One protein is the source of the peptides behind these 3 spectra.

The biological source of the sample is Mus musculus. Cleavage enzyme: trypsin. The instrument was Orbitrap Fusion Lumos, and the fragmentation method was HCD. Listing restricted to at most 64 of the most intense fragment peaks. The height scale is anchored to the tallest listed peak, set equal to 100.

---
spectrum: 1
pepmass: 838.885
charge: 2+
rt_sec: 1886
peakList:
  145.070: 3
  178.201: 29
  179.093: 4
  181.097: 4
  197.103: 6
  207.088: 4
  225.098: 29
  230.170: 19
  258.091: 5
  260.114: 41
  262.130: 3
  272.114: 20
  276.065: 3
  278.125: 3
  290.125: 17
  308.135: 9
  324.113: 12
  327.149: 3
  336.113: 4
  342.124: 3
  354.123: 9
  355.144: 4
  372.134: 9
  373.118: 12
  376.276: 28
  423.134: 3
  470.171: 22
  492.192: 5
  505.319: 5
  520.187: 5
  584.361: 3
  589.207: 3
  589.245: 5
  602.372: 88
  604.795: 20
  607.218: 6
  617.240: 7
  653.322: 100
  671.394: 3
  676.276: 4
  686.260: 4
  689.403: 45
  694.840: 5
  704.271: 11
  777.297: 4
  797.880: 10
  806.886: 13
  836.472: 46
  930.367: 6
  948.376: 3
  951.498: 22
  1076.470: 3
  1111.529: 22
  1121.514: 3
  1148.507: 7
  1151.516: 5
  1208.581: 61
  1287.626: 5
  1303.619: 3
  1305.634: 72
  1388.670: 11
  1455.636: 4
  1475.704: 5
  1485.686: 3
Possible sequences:
1. HSM(+15.99)PPC(+57.02)DFSPEK(+229.16) - 0.99
Peak identities: 653.322 -> y9^2 | 602.372 -> y3 | 1305.634 -> y9 | 1208.581 -> y8 | 836.472 -> y5 | 689.403 -> y4 | 225.098 -> b2 | 376.276 -> y1 | 470.171 -> internal-PPC(+57.02)D | 951.498 -> y6 | 1111.529 -> y7 | 604.795 -> y8^2 | 230.170 -> intact tag | 806.886 -> prec-CH4SO^2 | 373.118 -> internal-PC(+57.02)D | 1388.670 -> y10-CH4SO | 704.271 -> internal-PPC(+57.02)DFS | 354.123 -> b3-H2O | 372.134 -> b3 | 308.135 -> b3-CH4SO | 617.240 -> internal-PPC(+57.02)DF | 197.103 -> a2 | 607.218 -> internal-PC(+57.02)DFS | 1287.626 -> y9-H2O | 520.187 -> internal-PC(+57.02)DF | 258.091 -> internal-PC(+57.02) | 1475.704 -> y11-CH4SO | 505.319 -> y2 | 207.088 -> b2-H2O | 355.144 -> internal-PPC(+57.02) | 777.297 -> b7-CH4SO | 671.394 -> y4-H2O | 423.134 -> internal-C(+57.02)DF | 584.361 -> y3-H2O | 276.065 -> internal-C(+57.02)D

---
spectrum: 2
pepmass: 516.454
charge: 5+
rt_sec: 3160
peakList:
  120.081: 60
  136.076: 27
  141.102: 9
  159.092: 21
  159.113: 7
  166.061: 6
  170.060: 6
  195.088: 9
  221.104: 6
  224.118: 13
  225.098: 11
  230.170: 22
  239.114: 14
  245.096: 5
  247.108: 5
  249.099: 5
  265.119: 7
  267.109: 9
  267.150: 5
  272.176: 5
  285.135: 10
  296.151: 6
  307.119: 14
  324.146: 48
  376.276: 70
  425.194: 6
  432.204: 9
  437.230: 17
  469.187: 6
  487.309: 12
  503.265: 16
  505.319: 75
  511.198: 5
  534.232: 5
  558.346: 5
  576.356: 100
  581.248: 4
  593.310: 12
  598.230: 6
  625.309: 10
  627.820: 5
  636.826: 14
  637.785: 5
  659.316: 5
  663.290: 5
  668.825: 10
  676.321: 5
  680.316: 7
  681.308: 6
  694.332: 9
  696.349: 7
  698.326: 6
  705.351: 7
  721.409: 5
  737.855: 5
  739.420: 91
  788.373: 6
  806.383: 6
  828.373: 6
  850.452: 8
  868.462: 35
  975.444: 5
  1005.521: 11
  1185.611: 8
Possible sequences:
1. LWHTSSVFFHSPM(+15.99)HEYAEK(+229.16) - 0.90
2. LWHTSSVFFHSP(+15.99)MHEYAEK(+229.16) - 0.05
Peak identities (first sequence): 576.356 -> y3 | 739.420 -> y4 | 505.319 -> y2 | 376.276 -> y1 | 120.081 -> imm. F | 324.146 -> internal-WH | 868.462 -> y5 | 136.076 -> imm. Y | 230.170 -> intact tag | 159.092 -> imm. W | 437.230 -> b3 | 503.265 -> y6^2 | 239.114 -> internal-HT | 636.826 -> y9-CH4SO^2 | 487.309 -> y2-H2O | 1005.521 -> y6 | 225.098 -> internal-HS | 285.135 -> internal-FH | 625.309 -> b5 | 668.825 -> y9^2 | 267.109 -> internal-HE | 432.204 -> internal-FFH | 694.332 -> b6-H2O | 1185.611 -> y8-CH4SO | 850.452 -> y5-H2O | 425.194 -> internal-WHT | 221.104 -> internal-HT-H2O | 469.187 -> internal-HSPM(+15.99) | 296.151 -> internal-WH-CO | 245.096 -> internal-PM(+15.99) | 511.198 -> internal-PM(+15.99)HE | 558.346 -> y3-H2O | 272.176 -> a2 | 249.099 -> internal-HE-H2O | 721.409 -> y4-H2O

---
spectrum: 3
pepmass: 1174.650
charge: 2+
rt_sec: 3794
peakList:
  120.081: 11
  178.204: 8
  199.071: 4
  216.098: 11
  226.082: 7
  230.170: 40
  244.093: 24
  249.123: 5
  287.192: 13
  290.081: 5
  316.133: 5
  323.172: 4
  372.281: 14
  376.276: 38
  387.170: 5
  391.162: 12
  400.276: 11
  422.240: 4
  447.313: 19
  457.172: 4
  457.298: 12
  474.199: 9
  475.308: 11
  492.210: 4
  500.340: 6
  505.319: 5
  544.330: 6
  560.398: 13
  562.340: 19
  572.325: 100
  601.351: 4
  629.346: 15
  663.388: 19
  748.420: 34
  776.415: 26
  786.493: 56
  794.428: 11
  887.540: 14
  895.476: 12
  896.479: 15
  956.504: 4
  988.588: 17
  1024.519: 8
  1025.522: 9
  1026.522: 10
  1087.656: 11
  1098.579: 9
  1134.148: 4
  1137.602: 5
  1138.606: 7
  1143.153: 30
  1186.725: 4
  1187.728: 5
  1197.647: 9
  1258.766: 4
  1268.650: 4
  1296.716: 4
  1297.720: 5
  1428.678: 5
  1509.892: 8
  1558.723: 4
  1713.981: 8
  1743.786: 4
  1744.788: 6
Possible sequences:
1. (+229.16)-GIGN(+0.98)GFPM(+15.99)AAVVTTPEIAK(+229.16) - 0.98
Peak identities: 572.325 -> b4 | 786.493 -> y5 | 230.170 -> intact tag | 376.276 -> y1 | 748.420 -> a6 | 776.415 -> b6 | 447.313 -> y2 | 988.588 -> y7 | 629.346 -> b5 | 887.540 -> y6 | 372.281 -> a2 | 560.398 -> y3 | 287.192 -> b1 | 457.298 -> b3 | 1087.656 -> y8 | 120.081 -> imm. F | 400.276 -> b2 | 1098.579 -> b10-CH4SO | 1197.647 -> b11-CH4SO | 544.330 -> a4 | 1297.720 -> b12-CH4SO isotope | 387.170 -> internal-PM(+15.99)AA | 1187.728 -> y9 isotope | 316.133 -> internal-PM(+15.99)A | 1296.716 -> b12-CH4SO | 601.351 -> a5 | 956.504 -> b8-CH4SO | 1186.725 -> y9

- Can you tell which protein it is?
  Alanine--glyoxylate aminotransferase 2, mitochondrial (Agxt2, Q3UEG6).

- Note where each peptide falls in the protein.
  HSMPPCDFSPEK (45-56), LWHTSSVFFHSPMHEYAEK (133-151), GIGNGFPMAAVVTTPEIAK (350-368).

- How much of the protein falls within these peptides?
  50 of 513 residues, which is 10%.